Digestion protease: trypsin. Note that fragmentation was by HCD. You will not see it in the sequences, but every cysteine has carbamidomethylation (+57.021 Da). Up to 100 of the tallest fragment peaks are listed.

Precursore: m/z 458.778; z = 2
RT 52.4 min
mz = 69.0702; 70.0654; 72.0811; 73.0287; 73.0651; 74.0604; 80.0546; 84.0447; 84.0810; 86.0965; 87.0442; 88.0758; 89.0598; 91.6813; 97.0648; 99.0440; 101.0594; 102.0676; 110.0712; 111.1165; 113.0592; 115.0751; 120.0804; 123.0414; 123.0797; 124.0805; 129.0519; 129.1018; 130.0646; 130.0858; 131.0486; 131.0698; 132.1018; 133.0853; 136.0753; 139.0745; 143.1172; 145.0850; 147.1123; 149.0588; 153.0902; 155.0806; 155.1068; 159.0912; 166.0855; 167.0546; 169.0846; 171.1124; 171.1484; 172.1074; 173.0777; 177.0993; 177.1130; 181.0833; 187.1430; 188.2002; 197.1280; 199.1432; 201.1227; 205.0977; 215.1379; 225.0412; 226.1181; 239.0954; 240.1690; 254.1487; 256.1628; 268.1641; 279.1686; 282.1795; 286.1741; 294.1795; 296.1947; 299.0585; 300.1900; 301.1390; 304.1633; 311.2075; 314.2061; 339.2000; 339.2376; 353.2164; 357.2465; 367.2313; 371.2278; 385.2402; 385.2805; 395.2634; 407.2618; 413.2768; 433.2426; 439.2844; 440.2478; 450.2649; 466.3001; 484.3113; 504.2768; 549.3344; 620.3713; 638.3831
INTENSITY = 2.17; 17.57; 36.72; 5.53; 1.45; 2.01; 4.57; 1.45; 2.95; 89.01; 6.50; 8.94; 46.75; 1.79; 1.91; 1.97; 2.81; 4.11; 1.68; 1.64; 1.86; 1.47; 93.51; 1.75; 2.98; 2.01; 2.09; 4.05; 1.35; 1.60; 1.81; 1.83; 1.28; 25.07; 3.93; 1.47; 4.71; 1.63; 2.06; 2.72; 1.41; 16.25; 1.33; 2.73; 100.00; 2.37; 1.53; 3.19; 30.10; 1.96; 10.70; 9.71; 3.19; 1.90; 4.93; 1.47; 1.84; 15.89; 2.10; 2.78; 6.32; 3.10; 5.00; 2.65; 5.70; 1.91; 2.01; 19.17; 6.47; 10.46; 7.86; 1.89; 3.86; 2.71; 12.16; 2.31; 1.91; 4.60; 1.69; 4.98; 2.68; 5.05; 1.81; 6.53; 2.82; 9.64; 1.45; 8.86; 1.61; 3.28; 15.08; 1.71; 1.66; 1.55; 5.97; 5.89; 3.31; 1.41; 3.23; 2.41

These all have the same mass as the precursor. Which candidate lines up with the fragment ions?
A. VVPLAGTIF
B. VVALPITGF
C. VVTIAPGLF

Answer: C, VVTIAPGLF. A count of matched b and y ions gives 5 for A, 2 for B and 9 for C.

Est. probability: 0.98
Peaks accounted for: 166.0855 y1, 279.1686 y2, 433.2426 y4, 504.2768 y5, 199.1432 b2, 300.1900 b3, 413.2768 b4, 484.3113 b5, 638.3831 b7, 282.1795 b3-H2O, 395.2634 b4-H2O, 466.3001 b5-H2O, 620.3713 b7-H2O, 171.1484 a2, 385.2805 a4, 450.2649 parent-NH3++, 143.1172 internal GL-CO, 155.0806 internal PG, 171.1124 internal GL, 187.1430 internal TI-CO, 197.1280 internal TI-H2O, 201.1227 internal VT, 215.1379 internal TI, 226.1181 internal APG, 268.1641 internal PGL, 286.1741 internal TIA, 296.1947 internal VTI-H2O, 314.2061 internal VTI, 339.2000 internal IAPG, 385.2402 internal VTIA, 70.0654 Imm-P, 72.0811 Imm-V, 74.0604 Imm-T, 86.0965 Imm-L/I, 120.0804 Imm-F